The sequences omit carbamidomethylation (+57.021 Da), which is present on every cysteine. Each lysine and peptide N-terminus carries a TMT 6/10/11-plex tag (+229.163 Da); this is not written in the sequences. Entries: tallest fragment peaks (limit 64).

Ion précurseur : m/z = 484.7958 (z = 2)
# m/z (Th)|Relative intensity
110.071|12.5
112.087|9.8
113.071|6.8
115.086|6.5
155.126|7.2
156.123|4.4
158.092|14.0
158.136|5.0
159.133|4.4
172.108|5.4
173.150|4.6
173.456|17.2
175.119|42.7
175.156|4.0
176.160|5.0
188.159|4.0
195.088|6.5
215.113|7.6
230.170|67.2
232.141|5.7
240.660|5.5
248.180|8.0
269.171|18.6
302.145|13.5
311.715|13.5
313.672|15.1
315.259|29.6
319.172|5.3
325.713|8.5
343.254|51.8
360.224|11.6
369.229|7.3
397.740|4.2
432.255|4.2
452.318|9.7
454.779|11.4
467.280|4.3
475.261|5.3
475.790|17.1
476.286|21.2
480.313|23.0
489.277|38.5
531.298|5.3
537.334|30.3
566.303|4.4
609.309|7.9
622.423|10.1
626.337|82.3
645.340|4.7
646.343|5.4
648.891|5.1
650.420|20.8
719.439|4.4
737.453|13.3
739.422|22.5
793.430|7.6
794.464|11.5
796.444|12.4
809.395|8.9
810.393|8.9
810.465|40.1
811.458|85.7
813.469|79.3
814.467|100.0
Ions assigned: 175.119: y(1) +R; 232.141: y(2) +G; 319.172: y(3) +S; 432.255: y(4) +L; 489.277: y(5) +G; 626.337: y(6) +H; 313.672: y(6)(2+); 343.254: b(1) +L; 480.313: b(2) +H; 537.334: b(3) +G; 650.420: b(4) +L; 325.713: b(4)(2+); 737.453: b(5) +S; 369.229: b(5)(2+); 794.464: b(6) +G; 397.740: b(6)(2+); 158.092: y(1)-17; 215.113: y(2)-17; 302.145: y(3)-17; 609.309: y(6)-17; 719.439: b(5)-18; 360.224: b(5)-18(2+); 315.259: a(1); 452.318: a(2); 622.423: a(4); 475.790: precursor-18(2+); 476.286: precursor-17(2+); 195.088: int(HG); 110.071: H immonium; 112.087: R-17 immonium; 230.170: intact tag
Possible identities:
1. LHGLSGR, probability 99%
Mods: only the fixed ones | Elemental formula: C39[13C]4H74N13[15N]O11 | Monoisotopic mass: 967.5766 Da | Mass error: +0.5 ppm | Explained intensity: 53% | Bond coverage: 6 of 6 | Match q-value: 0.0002 | Stretches of unproven order: none

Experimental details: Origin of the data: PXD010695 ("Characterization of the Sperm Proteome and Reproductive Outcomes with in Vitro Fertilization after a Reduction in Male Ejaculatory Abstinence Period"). Sample species: Homo sapiens. Conditions of this sample: material: sperm from semen; clinical group: normal. The peptides result from digestion with trypsin. Instrument: Orbitrap Fusion (fragmentation by HCD).